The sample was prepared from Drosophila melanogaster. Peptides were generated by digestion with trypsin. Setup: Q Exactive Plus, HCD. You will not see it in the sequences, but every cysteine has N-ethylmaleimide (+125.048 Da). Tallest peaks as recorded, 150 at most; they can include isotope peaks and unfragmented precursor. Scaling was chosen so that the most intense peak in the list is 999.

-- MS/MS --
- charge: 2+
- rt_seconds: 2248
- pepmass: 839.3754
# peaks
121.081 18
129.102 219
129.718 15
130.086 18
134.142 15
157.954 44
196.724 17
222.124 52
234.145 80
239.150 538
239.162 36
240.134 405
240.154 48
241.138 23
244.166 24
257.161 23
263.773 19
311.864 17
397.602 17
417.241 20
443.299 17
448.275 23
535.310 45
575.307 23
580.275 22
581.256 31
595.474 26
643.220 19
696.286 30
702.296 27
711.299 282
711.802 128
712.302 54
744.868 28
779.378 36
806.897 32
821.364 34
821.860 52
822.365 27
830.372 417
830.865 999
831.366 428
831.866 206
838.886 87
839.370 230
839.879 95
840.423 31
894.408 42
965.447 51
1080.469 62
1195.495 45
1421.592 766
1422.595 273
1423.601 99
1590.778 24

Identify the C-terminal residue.
That is lysine (K).

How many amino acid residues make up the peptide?
It has 15 residues.

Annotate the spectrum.
y2 +SK = 234.145, y4 +TL = 448.275, y5 +S = 535.310, y7 +ED = 779.378, y8 +D = 894.408, y9 +A = 965.447, y10 +D = 1080.469, y11 +D = 1195.495, y13 +PE = 1421.592, y13^2 = 711.299, b2 +QK = 257.161, y1-H2O = 129.102, y1-NH3 = 130.086, y13-H2O^2 = 702.296, b2-H2O = 239.150, b2-NH3 = 240.134, b5-H2O = 580.275, b5-NH3 = 581.256, b6-NH3 = 696.286, p-H2O^2 = 830.372, p-NH3^2 = 830.865, p^2 = 839.370, int. PEDDAD = 643.220, b2-H2O 13C = 240.154, b2-NH3 13C = 241.138, y13^2 13C = 711.802, y13^2 13C2 = 712.302, p-NH3^2 13C = 831.366, p-NH3^2 13C2 = 831.866, p^2 13C = 839.879, y13 13C = 1422.595, y13 13C2 = 1423.601

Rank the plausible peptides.
QKPEDDADEDSTLSK
Confidence: near certain, 99%
Other candidates: n/a

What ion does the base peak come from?
The peak at m/z 830.865 comes from p-NH3^2, that is, the whole peptide after loss of ammonia.

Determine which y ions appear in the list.
y2, y4, y5, y7, y8, y9, y10, y11 and y13.

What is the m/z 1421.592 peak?
The peak at m/z 1421.592 is assigned to y13, which represents the last 13 residues (PEDDADEDSTLSK), charge 1+.